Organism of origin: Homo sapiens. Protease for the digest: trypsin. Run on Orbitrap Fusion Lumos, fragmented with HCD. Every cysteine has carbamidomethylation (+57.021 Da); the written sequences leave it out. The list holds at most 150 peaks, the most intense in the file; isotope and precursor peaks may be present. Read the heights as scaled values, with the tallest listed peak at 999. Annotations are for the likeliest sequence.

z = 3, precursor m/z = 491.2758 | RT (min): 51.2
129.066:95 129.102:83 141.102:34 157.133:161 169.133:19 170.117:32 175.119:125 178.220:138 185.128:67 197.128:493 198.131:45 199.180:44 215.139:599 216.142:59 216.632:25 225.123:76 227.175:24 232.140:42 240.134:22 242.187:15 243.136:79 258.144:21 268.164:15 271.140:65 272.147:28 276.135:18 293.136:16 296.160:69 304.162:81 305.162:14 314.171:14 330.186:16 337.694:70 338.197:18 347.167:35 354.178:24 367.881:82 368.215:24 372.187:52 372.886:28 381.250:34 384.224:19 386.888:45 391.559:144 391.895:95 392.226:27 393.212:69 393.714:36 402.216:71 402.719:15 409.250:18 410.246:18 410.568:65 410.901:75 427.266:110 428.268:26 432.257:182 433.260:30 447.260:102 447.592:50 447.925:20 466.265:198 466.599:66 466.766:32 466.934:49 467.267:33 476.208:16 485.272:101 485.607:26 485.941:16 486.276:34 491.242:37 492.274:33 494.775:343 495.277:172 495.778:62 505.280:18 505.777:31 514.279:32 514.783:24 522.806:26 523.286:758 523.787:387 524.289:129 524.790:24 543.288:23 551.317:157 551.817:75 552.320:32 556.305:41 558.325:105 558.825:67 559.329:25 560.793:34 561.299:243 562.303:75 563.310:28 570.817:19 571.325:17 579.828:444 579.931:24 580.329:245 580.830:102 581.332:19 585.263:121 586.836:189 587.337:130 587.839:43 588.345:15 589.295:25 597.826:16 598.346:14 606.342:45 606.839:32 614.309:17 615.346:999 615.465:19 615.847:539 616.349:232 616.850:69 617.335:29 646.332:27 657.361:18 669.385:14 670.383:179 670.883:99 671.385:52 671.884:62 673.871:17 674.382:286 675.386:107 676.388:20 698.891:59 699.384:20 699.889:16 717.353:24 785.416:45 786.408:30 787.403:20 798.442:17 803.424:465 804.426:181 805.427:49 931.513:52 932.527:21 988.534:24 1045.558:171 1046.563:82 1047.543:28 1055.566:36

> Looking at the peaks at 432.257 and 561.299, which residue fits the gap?
Here the gap is 129.042, a match for glutamate (E) with its residue mass of 129.043.

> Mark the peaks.
* 157.133 = internal IA-CO
* 175.119 = y1
* 185.128 = internal IA
* 215.139 = a2
* 216.142 = a2 isotope
* 216.632 = y3++
* 225.123 = b2-H2O
* 240.134 = internal EK-H2O
* 243.136 = b2
* 258.144 = internal EK
* 296.160 = b3-H2O
* 304.162 = y2
* 305.162 = y2 isotope
* 314.171 = b3
* 337.694 = y5++
* 338.197 = y5++ isotope
* 354.178 = internal K[GG]E-H2O
* 372.187 = internal K[GG]E
* 386.888 = y8+++
* 393.212 = y6-H2O++
* 393.714 = y6-H2O++ isotope
* 402.216 = y6++
* 402.719 = y6++ isotope
* 410.568 = y9+++
* 410.901 = y9+++ isotope
* 427.266 = internal ALK[GG]
* 428.268 = internal ALK[GG] isotope
* 432.257 = y3
* 433.260 = y3 isotope
* 447.260 = b7-H2O++
* 485.272 = precursor-H2O+++
* 485.607 = precursor-H2O+++ isotope
* 485.941 = precursor-H2O+++ 2nd isotope
* 514.279 = y7-H2O++
* 514.783 = y7-H2O++ isotope
* 523.286 = y7++
* 523.787 = y7++ isotope
* 524.289 = y7++ 2nd isotope
* 524.790 = y7++ 3rd isotope
* 543.288 = y4-H2O
* 556.305 = internal ALK[GG]E
* 561.299 = y4
* 562.303 = y4 isotope
* 563.310 = y4 2nd isotope
* 570.817 = y8-H2O++
* 579.828 = y8++
* 580.329 = y8++ isotope
* 580.830 = y8++ 2nd isotope
* 581.332 = y8++ 3rd isotope
* 606.342 = y9-H2O++
* 606.839 = y9-H2O++ isotope
* 615.346 = y9++
* 615.847 = y9++ isotope
* 616.349 = y9++ 2nd isotope
* 616.850 = y9++ 3rd isotope
* 657.361 = y5-NH3
* 669.385 = b5
* 674.382 = y5
* 675.386 = y5 isotope
* 676.388 = y5 2nd isotope
* 785.416 = y6-H2O
* 798.442 = b6
* 803.424 = y6
* 804.426 = y6 isotope
* 805.427 = y6 2nd isotope
* 1045.558 = y7
* 1046.563 = y7 isotope

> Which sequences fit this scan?
EIALK[GG]ELEKER
Probability correct: 0.99